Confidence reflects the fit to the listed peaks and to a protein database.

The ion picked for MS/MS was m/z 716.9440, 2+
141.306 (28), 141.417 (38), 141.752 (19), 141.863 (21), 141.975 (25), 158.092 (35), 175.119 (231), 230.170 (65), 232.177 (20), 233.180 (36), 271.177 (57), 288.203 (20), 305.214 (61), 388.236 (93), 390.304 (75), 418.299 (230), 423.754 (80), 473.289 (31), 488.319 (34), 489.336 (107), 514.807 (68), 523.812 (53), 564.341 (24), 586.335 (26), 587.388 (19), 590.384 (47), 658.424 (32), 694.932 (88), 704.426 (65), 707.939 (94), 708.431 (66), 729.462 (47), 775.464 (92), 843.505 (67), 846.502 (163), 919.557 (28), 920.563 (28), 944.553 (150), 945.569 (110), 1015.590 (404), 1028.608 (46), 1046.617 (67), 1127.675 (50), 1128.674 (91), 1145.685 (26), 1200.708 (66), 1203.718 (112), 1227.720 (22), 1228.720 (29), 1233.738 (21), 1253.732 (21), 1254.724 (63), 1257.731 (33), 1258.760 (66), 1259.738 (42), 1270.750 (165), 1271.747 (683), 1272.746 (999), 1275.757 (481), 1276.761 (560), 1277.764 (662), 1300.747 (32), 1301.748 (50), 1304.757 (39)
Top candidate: [+304.2071]-LATNAAVTVLR (99%)
Theoretical neutral mass: 1431.8734 Da
Precursor mass error: +0.0 ppm
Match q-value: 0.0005
Precursor neutral mass: 1431.873 Da
Interpreted peaks:
141.306 28 unassigned
141.417 38 unassigned
141.752 19 unassigned
141.863 21 unassigned
141.975 25 unassigned
158.092 35 y(1)-NH3
175.119 231 y(1)
230.170 65 unassigned
232.177 20 unassigned
233.180 36 unassigned
271.177 57 y(2)-NH3
288.203 20 y(2)
305.214 61 tag ion
388.236 93 unassigned
390.304 75 a(1)
418.299 230 b(1)
423.754 80 unassigned
473.289 31 unassigned
488.319 34 y(4)
489.336 107 b(2)
514.807 68 unassigned
523.812 53 unassigned
564.341 24 unassigned
586.335 26 unassigned
587.388 19 y(5)
590.384 47 b(3)
658.424 32 y(6)
694.932 88 unassigned
704.426 65 b(4)
707.939 94 prec-H2O++
708.431 66 prec-NH3++
729.462 47 y(7)
775.464 92 b(5)
843.505 67 y(8)
846.502 163 b(6)
919.557 28 unassigned
920.563 28 unassigned
944.553 150 y(9)
945.569 110 b(7)
1015.590 404 y(10)
1028.608 46 b(8)-H2O
1046.617 67 b(8)
1127.675 50 b(9)-H2O
1128.674 91 unassigned
1145.685 26 b(9)
1200.708 66 unassigned
1203.718 112 unassigned
1227.720 22 unassigned
1228.720 29 unassigned
1233.738 21 unassigned
1253.732 21 unassigned
1254.724 63 unassigned
1257.731 33 unassigned
1258.760 66 b(10)
1259.738 42 unassigned
1270.750 165 unassigned
1271.747 683 unassigned
1272.746 999 unassigned
1275.757 481 unassigned
1276.761 560 unassigned
1277.764 662 unassigned
1300.747 32 unassigned
1301.748 50 unassigned
1304.757 39 unassigned

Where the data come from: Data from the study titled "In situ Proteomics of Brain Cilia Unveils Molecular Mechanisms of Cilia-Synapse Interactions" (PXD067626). Biological source: Mus musculus. Conditions of this sample: extract: streptavidin-enriched biotinylated proteins; fraction: fraction 10. The protease used was trypsin. Fragmentation method: HCD.